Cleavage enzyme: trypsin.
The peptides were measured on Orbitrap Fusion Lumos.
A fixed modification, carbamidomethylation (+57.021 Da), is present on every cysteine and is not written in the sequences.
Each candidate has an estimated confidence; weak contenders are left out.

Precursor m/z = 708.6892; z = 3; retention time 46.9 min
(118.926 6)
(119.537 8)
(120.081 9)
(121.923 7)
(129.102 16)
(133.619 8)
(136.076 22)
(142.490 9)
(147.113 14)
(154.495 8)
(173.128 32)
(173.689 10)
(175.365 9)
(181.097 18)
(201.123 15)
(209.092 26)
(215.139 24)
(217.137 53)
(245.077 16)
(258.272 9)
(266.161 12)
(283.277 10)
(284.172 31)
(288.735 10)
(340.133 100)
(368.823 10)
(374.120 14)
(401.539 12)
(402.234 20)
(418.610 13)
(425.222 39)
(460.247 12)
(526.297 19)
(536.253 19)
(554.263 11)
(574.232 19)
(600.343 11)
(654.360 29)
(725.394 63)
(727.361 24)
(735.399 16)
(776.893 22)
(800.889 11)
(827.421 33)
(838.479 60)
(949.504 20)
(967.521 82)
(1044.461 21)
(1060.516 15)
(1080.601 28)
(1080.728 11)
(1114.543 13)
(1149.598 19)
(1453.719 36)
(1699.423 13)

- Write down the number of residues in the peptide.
  The peptide has 18 residues.

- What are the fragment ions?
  [(129.102, "y1-H2O"), (147.113, "y1"), (173.128, "int(TV-CO)"), (201.123, "int(TV)"), (209.092, "b2-H2O"), (215.139, "int(IT)"), (245.077, "int(DE)"), (266.161, "y2-H2O"), (284.172, "y2"), (340.133, "b3-H2O"), (374.120, "int(DEE)"), (526.297, "y4"), (554.263, "b5-H2O"), (654.360, "y5"), (725.394, "y6"), (727.361, "y12++"), (776.893, "y13++"), (827.421, "y14++"), (838.479, "y7"), (949.504, "y8-H2O"), (967.521, "y8"), (1044.461, "b9"), (1080.601, "y9"), (1453.719, "y12")]

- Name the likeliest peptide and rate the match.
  {"EPMITVDEEIELAQEIHK": "secure"}